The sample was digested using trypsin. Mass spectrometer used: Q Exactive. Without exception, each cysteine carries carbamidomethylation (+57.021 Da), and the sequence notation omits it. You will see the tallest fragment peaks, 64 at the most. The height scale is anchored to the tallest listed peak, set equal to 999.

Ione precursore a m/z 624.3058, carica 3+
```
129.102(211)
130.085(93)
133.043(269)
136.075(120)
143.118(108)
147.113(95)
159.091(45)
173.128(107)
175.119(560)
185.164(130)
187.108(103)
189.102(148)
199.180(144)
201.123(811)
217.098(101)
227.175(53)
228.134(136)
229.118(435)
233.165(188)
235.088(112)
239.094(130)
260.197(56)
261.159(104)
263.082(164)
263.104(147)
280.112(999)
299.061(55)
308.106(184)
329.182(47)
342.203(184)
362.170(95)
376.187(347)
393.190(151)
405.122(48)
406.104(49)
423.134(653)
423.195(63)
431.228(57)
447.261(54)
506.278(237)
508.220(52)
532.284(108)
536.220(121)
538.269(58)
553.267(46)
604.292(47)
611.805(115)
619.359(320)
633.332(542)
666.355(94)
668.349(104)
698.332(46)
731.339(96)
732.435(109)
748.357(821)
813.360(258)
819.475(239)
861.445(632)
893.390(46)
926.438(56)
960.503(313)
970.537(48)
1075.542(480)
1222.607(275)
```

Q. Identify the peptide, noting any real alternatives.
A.
  CFN[+0.9840]ILFDVIDTNKDR - 99%

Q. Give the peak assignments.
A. {"175.119": "y(1) +R", "532.284": "y(4) +NKD", "633.332": "y(5) +T", "748.357": "y(6) +D", "861.445": "y(7) +I", "431.228": "y(7)^2", "960.503": "y(8) +V", "1075.542": "y(9) +D", "538.269": "y(9)^2", "1222.607": "y(10) +F", "611.805": "y(10)^2", "668.349": "y(11)^2 +L", "308.106": "b(2) +CF", "423.134": "b(3) +N[+0.9840]", "536.220": "b(4) +I", "731.339": "y(6)-NH3", "405.122": "b(3)-H2O", "406.104": "b(3)-NH3", "893.390": "b(7)-H2O", "133.043": "a(1)", "280.112": "a(2)", "508.220": "a(4)", "199.180": "int(IL-CO)", "201.123": "int(N[+0.9840]I-CO)", "227.175": "int(IL)", "229.118": "int(N[+0.9840]I)", "233.165": "int(LF-CO)", "261.159": "int(LF)", "263.104": "int(FN[+0.9840])", "342.203": "int(N[+0.9840]IL)", "362.170": "int(FDV)", "376.187": "int(FN[+0.9840]I)"}

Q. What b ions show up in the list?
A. b2, b3 and b4.

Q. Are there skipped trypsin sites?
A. The chain stayed uncut after K13, which makes 1.

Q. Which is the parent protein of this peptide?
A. EF-hand domain-containing protein (DPMN_065613, A0A9D3YSH6), residues 98 to 112.